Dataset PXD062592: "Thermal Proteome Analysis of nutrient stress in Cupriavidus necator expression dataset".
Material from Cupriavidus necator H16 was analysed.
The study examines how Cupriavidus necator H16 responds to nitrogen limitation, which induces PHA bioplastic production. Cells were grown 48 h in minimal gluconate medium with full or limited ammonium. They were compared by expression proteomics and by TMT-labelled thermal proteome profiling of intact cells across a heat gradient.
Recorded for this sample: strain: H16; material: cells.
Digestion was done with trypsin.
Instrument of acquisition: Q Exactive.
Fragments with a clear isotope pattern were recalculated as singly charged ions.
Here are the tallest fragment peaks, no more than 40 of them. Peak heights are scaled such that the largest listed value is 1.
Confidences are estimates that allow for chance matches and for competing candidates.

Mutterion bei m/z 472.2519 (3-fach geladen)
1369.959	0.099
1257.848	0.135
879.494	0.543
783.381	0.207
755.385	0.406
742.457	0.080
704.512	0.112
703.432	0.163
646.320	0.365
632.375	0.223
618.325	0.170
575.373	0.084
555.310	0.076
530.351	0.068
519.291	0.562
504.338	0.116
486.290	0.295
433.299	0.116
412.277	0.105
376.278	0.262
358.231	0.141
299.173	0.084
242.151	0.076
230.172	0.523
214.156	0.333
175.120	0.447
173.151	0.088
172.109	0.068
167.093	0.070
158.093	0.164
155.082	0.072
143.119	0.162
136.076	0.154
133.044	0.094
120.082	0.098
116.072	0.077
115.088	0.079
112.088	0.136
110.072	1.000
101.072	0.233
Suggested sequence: [+229.1629]-QQC[+57.0215]HIGVSTR
Confidence in the match: 99%
Monoisotopic mass: 1413.7350 Da
Precursor error: -0.8 ppm
Matched intensity: 60%
Bond coverage: 6 of 9
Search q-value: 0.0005
From protein: FAD-binding Monooxygenase (H16_A3332, Q0K6H0)
Position in protein: 197-206
Species: Cupriavidus necator
Neutral mass: 1413.734 Da
Annotation: 101.072: Q immonium | 110.072: H immonium | 112.088: R-NH3 immonium | 133.044: C(cam) immonium | 158.093: y1-NH3 | 175.120: y1 | 230.172: whole tag | 358.231: b1 | 486.290: b2 | 519.291: y5 | 618.325: a3 | 632.375: y6 | 646.320: b3 | 755.385: a4 | 783.381: b4